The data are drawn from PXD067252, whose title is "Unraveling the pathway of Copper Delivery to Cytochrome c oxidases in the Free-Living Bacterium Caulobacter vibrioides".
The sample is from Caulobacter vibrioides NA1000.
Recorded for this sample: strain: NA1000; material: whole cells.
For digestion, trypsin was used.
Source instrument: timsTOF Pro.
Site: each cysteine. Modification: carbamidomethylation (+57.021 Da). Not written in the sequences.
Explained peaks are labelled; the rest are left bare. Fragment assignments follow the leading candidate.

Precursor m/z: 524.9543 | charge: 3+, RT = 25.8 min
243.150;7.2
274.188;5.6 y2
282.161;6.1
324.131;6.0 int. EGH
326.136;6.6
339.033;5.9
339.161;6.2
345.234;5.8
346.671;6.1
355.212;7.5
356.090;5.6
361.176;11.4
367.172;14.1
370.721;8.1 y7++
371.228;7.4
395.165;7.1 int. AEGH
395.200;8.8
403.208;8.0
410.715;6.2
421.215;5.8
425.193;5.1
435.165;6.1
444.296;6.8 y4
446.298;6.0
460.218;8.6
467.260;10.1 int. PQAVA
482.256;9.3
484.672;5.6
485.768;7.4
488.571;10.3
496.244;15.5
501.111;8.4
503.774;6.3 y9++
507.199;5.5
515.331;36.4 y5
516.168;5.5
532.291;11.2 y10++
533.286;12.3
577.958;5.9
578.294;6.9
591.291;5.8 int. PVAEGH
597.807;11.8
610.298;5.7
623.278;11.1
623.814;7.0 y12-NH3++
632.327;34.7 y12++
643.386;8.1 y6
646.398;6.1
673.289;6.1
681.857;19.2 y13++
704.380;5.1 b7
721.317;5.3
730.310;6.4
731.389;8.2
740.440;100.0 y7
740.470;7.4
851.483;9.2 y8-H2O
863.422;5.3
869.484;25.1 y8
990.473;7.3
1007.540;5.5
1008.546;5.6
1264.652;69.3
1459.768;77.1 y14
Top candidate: LPVAEGHEPQAVAVR
Certainty: 99%
Other possibilities: n/a
Formula: C69H113N21O21
Theoretical neutral mass: 1571.8420 Da
Backbone bonds with an ion: 11 of 14
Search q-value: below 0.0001
Protein's organism: Caulobacter vibrioides
Measured neutral mass: 1571.841 Da
Residues whose order the peaks leave open: A4-E5, V12-A13, V14-R15